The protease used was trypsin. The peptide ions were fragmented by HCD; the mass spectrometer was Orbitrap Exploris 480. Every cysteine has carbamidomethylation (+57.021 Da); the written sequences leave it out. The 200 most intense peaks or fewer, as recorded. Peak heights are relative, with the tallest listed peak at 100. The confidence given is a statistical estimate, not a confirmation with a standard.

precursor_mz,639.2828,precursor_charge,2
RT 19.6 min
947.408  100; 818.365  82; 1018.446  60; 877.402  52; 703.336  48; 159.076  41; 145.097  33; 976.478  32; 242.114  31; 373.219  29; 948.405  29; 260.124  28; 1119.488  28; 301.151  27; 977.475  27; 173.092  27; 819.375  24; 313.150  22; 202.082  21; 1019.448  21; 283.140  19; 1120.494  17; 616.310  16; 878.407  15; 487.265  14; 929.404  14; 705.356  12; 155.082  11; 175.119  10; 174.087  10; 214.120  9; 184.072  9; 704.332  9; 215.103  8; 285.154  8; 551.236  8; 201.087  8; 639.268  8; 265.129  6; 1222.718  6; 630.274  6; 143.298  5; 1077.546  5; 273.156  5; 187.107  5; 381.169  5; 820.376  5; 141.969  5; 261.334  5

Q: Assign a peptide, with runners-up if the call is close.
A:
- SATAEDSENPTR	99%

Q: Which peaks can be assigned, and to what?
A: int(AT-CO) = 145.097 | int(AT-H2O) = 155.082 | b2 = 159.076 | int(AT) = 173.092 | y1 = 175.119 | int(AE) = 201.087 | b3-H2O = 242.114 | b3 = 260.124 | b4-H2O = 313.150 | y3 = 373.219 | y4 = 487.265 | y5 = 616.310 | prec-H2O²⁺ = 630.274 | y6 = 703.336 | y7 = 818.365 | y7+i = 819.375 | y7+2i = 820.376 | y8-H2O = 929.404 | y8 = 947.408 | y8+i = 948.405 | y9 = 1018.446 | y9+i = 1019.448 | y10 = 1119.488 | y10+i = 1120.494

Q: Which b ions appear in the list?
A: b2 and b3.

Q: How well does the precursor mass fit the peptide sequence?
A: -1.6 ppm, based on a calculated m/z of 639.2838.

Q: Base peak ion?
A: Peak m/z 947.408 -> y8: the last 8 residues (EDSENPTR), charge 1+.

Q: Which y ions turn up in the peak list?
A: y1, y3, y4, y5, y6, y7, y8, y9 and y10.